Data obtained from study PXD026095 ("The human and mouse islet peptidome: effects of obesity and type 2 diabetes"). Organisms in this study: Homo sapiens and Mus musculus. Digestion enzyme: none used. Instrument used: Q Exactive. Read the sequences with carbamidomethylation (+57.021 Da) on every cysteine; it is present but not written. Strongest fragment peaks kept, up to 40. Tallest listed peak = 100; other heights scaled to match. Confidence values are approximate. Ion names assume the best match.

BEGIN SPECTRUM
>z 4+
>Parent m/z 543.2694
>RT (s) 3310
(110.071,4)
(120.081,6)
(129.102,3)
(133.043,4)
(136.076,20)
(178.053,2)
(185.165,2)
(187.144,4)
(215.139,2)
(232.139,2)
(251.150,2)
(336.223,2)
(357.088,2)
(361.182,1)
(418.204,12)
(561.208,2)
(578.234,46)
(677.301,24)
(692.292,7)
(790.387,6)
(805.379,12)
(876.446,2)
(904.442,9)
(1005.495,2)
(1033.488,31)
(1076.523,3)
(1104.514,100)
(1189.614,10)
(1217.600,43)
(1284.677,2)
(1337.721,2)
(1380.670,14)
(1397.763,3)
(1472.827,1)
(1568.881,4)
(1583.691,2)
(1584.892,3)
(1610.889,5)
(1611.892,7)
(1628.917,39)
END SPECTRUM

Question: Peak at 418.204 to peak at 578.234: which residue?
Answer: With a residue mass of 160.031, cysteine (C) with carbamidomethylation matches the gap of 160.030.

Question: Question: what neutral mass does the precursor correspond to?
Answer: 2169.048 Da, from (m/z − 1.00728) × 4.

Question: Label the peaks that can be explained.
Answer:
Imm-H 110.071
Imm-C(cam) 133.043
Imm-Y 136.076
y2 232.139
b2 251.150
y3 361.182
y4 418.204
y5-NH3 561.208
y5 578.234
y6 677.301
b6 692.292
y7 790.387
b7 805.379
a8 876.446
b8 904.442
a9 1005.495
b9 1033.488
a10 1076.523
b10 1104.514
a11 1189.614
b11 1217.600
b12 1380.670

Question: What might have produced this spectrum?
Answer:
1) HLCGSHLVEALYLVCGERG (confidence 0.99)

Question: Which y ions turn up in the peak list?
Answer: y2, y3, y4, y5, y6 and y7.

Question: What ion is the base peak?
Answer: m/z 1104.514 corresponds to b10, i.e. the first 10 residues (HLCGSHLVEA), charge 1+.